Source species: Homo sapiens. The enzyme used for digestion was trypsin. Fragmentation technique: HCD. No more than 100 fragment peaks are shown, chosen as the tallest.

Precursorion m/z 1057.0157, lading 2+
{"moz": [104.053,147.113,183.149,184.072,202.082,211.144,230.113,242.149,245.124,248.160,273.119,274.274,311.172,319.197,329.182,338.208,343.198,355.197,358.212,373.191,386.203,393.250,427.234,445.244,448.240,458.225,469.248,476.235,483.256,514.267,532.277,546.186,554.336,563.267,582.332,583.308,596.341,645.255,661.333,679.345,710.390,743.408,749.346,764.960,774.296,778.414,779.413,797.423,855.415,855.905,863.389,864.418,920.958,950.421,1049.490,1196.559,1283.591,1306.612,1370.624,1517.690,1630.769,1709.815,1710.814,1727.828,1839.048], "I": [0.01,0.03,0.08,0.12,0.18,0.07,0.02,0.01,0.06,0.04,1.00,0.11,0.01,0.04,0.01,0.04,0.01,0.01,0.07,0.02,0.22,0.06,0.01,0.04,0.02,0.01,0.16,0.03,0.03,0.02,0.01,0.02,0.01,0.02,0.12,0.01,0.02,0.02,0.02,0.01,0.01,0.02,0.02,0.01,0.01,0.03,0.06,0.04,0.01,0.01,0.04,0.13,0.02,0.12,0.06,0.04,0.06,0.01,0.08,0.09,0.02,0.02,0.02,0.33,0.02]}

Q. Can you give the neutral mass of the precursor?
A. Taking the proton mass 1.00728 off the m/z and then multiplying by 2 gives 2112.017 Da.

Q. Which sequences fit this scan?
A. {"[Carbamyl]-SAALPIFSSFVSNWDEATK": 0.99}

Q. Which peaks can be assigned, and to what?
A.
147.113 → y1+
183.149 → internal LP-CO
184.072 → b2-H2O+
202.082 → b2+
211.144 → internal LP
245.124 → a3+
248.160 → y2+
273.119 → b3+
319.197 → y3+
358.212 → internal PIF
386.203 → b4+
445.244 → internal PIFS
448.240 → y4+
483.256 → b5+
532.277 → internal PIFSS
563.267 → y5+
596.341 → b6+
679.345 → internal PIFSSF
743.408 → b7+
749.346 → y6+
855.415 → y15-H2O++
855.905 → y15-NH3++
863.389 → y7+
864.418 → y15++
920.958 → y16++
950.421 → y8+
1049.490 → y9+
1196.559 → y10+
1283.591 → y11+
1370.624 → y12+
1517.690 → y13+
1630.769 → y14+
1709.815 → y15-H2O+
1710.814 → y15-NH3+
1727.828 → y15+